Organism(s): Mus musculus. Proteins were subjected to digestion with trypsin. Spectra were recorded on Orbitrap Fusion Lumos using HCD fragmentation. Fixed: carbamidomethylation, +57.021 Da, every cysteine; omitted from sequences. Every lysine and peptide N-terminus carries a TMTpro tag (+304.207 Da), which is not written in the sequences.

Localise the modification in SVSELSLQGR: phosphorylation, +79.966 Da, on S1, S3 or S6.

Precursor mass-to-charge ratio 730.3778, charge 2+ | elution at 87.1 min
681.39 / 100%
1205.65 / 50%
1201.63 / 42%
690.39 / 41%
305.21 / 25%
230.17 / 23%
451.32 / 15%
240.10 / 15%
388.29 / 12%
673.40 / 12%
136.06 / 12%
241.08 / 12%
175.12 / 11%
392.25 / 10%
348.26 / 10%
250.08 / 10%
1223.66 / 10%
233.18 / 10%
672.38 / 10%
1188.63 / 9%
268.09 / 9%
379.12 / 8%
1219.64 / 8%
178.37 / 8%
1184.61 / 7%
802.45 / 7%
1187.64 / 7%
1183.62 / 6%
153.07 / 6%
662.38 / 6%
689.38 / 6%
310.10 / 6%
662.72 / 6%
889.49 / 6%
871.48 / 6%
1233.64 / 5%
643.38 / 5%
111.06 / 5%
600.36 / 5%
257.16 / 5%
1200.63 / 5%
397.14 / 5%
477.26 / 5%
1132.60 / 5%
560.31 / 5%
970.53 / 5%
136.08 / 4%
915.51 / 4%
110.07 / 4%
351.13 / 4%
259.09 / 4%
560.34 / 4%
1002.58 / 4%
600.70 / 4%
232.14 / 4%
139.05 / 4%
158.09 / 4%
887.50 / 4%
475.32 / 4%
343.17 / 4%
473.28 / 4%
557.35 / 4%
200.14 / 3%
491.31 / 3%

On the basis of b1 at 392.25 and b2 at 491.31, the site that fits is S3, not S1. Evidence: y5 at 560.31, y6 at 673.40 and y7 at 802.45. Fits S3. Does not fit S6. The modification resides on S3; written in full, SVS(+79.97)ELSLQGR.

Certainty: high
Peak assignments: 681.39 (parent-H3PO4(2+)) | 305.21 (intact tag) | 673.40 (y6) | 175.12 (y1) | 392.25 (b1) | 802.45 (y7) | 689.38 (b4-H3PO4) | 889.49 (b6-H3PO4) | 560.31 (y5) | 970.53 (y9-H3PO4) | 560.34 (b3-H3PO4) | 1002.58 (b7-H3PO4) | 232.14 (y2) | 158.09 (y1-NH3) | 343.17 (y3-NH3) | 473.28 (y4) | 491.31 (b2)